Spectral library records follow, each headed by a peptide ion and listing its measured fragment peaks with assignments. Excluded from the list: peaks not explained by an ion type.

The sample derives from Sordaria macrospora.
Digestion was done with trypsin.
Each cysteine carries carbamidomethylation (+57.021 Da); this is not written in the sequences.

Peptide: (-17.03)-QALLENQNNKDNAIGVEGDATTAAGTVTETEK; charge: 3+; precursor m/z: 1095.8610
243.134 / 536 <int(LE)>
296.159 / 337 <b3>
302.097 / 447 <int(EGD)>
377.203 / 1180 <y3>
381.250 / 894 <a4>
409.245 / 1508 <b4>
506.246 / 876 <y4>
538.289 / 934 <b5>
607.293 / 2539 <y5>
652.321 / 328 <b6>
706.360 / 1073 <y6>
780.391 / 935 <b7>
795.388 / 304 <b15-NH3++>
807.407 / 1310 <y7>
846.424 / 409 <y8-H2O>
864.430 / 6929 <y8>
917.460 / 468 <y9-H2O>
935.469 / 5952 <y9>
1006.502 / 4211 <y10>
1008.484 / 492 <b9>
1089.533 / 302 <y11-H2O>
1107.552 / 4158 <y11>
1208.600 / 4062 <y12>
1251.587 / 497 <b11>
1279.635 / 1963 <y13>
1348.601 / 516 <b12-NH3>
1365.633 / 2191 <b12>
1394.663 / 1106 <y14>
1419.649 / 1431 <b13-NH3>
1433.671 / 710 <y15-H2O>
1436.672 / 10000 <b13>
1451.686 / 1848 <y15>
1532.732 / 1708 <b14-NH3>
1549.753 / 1978 <b14>
1562.717 / 558 <y16-H2O>
1563.697 / 321 <y16-NH3>
1580.731 / 2629 <y16>
1719.774 / 336 <y18-NH3>
1736.827 / 2023 <y18>
1834.885 / 422 <b17>
Conf.: secure, 99%